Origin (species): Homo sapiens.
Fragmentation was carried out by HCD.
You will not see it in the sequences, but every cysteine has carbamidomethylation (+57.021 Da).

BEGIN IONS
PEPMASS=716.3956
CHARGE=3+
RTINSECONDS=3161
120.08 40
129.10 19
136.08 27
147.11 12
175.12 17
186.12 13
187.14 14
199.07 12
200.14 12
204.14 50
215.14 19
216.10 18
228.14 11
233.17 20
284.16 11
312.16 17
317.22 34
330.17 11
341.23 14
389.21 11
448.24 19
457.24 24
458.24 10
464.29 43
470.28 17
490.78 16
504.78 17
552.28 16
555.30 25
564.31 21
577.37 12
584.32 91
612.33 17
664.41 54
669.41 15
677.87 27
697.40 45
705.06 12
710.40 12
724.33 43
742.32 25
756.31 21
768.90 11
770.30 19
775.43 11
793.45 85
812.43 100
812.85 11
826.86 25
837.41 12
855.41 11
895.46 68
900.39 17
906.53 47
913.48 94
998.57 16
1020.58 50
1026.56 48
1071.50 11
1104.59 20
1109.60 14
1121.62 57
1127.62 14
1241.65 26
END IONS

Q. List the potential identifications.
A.
1. RAIENIDTLTNLESLFLGK (99%)

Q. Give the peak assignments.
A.
b7: 812.43
b8: 913.48
b5: 584.32
y7: 793.45
b8-H2O: 895.46
y10: 1121.62
y6: 664.41
y2: 204.14
y9: 1020.58
b9: 1026.56
y8: 906.53
b6: 697.40
y4: 464.29
F immonium: 120.08
y3: 317.22
b12 2+: 677.87
b11: 1241.65
b10-H2O 2+: 555.30
b8 2+: 457.24
b10 2+: 564.31
y10-NH3: 1104.59
int. TL: 215.14
y1-H2O: 129.10
b8-H2O 2+: 448.24
int. TN: 216.10
b4: 470.28
b11-H2O 2+: 612.33
b9-H2O 2+: 504.78
int. IDT-H2O: 312.16
a9: 998.57
b10: 1127.62
b10-H2O: 1109.60
b3: 341.23
int. TL-CO: 187.14
y2-H2O: 186.12
int. NI-CO: 200.14
y1: 147.11
y5: 577.37
parent-H2O 3+: 710.40
int. NI: 228.14
y7-H2O: 775.43
int. IDT: 330.17

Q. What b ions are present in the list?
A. b3, b4, b5, b6, b7, b8, b9, b10, b11 and b12.

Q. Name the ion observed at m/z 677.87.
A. Ion: b12 2+. m/z: 677.87. Corresponds to the first 12 residues (RAIENIDTLTNL), charge 2+.

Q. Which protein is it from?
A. Protein phosphatase 1 regulatory subunit 7 (PPP1R7, Q15435), residues 199 to 217.

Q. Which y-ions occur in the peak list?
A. y1, y2, y3, y4, y5, y6, y7, y8, y9 and y10.